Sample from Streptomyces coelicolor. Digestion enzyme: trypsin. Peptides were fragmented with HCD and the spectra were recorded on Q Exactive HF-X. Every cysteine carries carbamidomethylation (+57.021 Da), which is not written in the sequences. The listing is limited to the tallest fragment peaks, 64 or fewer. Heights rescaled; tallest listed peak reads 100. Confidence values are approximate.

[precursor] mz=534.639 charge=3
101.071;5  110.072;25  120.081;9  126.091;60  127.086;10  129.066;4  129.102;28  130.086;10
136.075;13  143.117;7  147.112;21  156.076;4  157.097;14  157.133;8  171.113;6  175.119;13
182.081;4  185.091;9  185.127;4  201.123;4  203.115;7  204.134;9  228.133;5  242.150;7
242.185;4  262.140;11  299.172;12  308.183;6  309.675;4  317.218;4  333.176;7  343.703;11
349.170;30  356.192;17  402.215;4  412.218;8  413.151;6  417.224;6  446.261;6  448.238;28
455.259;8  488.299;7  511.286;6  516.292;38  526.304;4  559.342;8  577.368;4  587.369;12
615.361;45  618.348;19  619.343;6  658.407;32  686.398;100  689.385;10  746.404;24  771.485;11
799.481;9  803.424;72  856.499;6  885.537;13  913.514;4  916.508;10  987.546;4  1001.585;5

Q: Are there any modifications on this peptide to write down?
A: Yes (acetylation on K11).

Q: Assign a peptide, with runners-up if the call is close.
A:
1) RPYVVALGGAK(ac)VSDK 0.99

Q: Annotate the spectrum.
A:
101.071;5[int. GA-CO]  110.072;25[?]  120.081;9[?]  126.091;60[imm(K(ac)-NH3)]  127.086;10[?]  129.066;4[int. GA]  129.102;28[y1-H2O]  130.086;10[y1-NH3]
136.075;13[imm(Y)]  143.117;7[imm(K(ac))]  147.112;21[y1]  156.076;4[?]  157.097;14[?]  157.133;8[int. AL-CO]  171.113;6[int. VA]  175.119;13[?]
182.081;4[?]  185.091;9[?]  185.127;4[int. AL]  201.123;4[?]  203.115;7[?]  204.134;9[?]  228.133;5[int. LGG]  242.150;7[int. AK(ac)]
242.185;4[?]  262.140;11[y2]  299.172;12[int. GAK(ac)]  308.183;6[b5 2+]  309.675;4[y5 2+]  317.218;4[?]  333.176;7[?]  343.703;11[b6 2+]
349.170;30[y3]  356.192;17[int. GGAK(ac)]  402.215;4[y8 2+]  412.218;8[?]  413.151;6[?]  417.224;6[b3]  446.261;6[?]  448.238;28[y4]
455.259;8[?]  488.299;7[a4]  511.286;6[?]  516.292;38[b4]  526.304;4[?]  559.342;8[?]  577.368;4[?]  587.369;12[a5]
615.361;45[b5]  618.348;19[y5]  619.343;6[?]  658.407;32[a6]  686.398;100[b6]  689.385;10[y6]  746.404;24[y7]  771.485;11[a7]
799.481;9[b7]  803.424;72[y8]  856.499;6[b8]  885.537;13[?]  913.514;4[b9]  916.508;10[y9]  987.546;4[y10]  1001.585;5[?]

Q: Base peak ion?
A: m/z 686.398 is labelled b6, which refers to the first 6 residues (RPYVVA), charge 1+.

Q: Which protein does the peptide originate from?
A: Phosphoglycerate kinase (pgk, Q9Z519), residues 192 to 206.

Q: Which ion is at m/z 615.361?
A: mz=615.361; ion=b5; description=the first 5 residues (RPYVV), charge 1+